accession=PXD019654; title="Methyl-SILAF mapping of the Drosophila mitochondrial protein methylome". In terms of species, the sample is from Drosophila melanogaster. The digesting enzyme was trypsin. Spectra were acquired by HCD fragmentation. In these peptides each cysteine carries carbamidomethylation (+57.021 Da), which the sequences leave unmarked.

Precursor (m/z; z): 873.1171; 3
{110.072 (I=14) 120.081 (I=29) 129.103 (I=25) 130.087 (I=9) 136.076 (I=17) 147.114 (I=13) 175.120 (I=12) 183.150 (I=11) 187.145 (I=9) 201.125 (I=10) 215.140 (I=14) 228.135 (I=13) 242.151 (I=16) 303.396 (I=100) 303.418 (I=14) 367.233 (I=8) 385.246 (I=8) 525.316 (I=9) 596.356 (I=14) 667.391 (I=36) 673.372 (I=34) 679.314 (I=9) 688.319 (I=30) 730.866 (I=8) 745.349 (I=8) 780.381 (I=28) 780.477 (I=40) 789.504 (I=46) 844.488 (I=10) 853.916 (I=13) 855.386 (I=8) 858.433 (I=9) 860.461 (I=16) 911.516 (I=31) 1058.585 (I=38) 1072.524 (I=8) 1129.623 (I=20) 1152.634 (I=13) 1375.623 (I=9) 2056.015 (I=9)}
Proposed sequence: LQDGGHHIVDSSELAFMLAAHGAIK - very high, 99%
Elemental formula: C115H181N33O35S | Theoretical neutral mass: 2616.3119 Da | Mass error: +6.7 ppm | Bonds covered: 12 of 24 | Protein: Elongation factor G, mitochondrial (mEFG1, Q9VM33) | Neutral mass: 2616.329 Da | Order not shown by the fragments: L1-Q2, D3-I8, V9-D10, S11-E13, H21-I24
Marked peaks: immonium H (110.072), immonium F (120.081), y1-H2O (129.103), y1-NH3 (130.087), y1 (147.114), b2 (242.151), y5 (525.316), y6 (596.356), y7 (667.391), b13-H2O 2+ (679.314), b13 2+ (688.319), b15 2+ (780.381), y8 (780.477), b16 2+ (853.916), b8 (858.433), y9 (911.516), y10 (1058.585), b10 (1072.524), y11 (1129.623), b13 (1375.623)